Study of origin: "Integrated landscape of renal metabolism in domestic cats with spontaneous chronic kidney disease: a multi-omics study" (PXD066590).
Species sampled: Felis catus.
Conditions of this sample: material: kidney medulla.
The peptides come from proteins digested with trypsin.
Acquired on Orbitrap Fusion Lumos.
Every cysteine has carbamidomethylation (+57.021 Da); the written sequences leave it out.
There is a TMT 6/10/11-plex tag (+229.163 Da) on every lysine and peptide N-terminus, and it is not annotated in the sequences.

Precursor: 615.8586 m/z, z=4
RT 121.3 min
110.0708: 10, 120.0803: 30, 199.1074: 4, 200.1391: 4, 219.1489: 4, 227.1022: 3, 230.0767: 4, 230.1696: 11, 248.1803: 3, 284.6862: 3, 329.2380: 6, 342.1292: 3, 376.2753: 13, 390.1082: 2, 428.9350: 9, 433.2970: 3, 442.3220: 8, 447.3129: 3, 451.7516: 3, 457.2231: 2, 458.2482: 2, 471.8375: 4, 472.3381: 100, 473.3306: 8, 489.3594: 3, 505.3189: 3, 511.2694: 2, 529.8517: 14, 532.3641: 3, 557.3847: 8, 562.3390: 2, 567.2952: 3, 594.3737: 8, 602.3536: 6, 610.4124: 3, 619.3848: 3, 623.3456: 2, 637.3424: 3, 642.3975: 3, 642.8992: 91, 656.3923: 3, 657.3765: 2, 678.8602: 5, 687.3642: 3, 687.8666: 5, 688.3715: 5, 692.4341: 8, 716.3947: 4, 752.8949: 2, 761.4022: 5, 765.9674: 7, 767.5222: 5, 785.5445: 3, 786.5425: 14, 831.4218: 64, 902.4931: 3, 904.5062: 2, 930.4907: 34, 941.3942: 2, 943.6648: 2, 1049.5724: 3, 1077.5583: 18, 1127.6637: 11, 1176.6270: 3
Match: VLCGGDVFVPEDPKLK - very high, 99%
Formula: C104[13C]12H189N22[15N]3O30S
Monoisotopic mass: 2459.4067 Da
Mass error: -0.6 ppm
Explained intensity: 75%
Bonds covered: 13 of 15
Order not shown by the fragments: P13-K14
Ion assignments: 472.3381 is y4 2+; 642.8992 is y7 2+; 831.4218 is b6; 930.4907 is b7; 120.0803 is imm. F; 1077.5583 is b8; 529.8517 is y5 2+; 376.2753 is y1; 230.1696 is cleaved tag; 428.9350 is y7 3+; 692.4341 is y8 2+; 442.3220 is b2; 594.3737 is y6 2+; 765.9674 is y9 2+; 602.3536 is b3; 329.2380 is b1; 230.0767 is GGD internal; 716.3947 is b5; 199.1074 is PE-CO internal; 489.3594 is y2; 902.4931 is a7; 227.1022 is PE internal; 1176.6270 is b9; 342.1292 is PED internal; 943.6648 is y4; 390.1082 is CGGD internal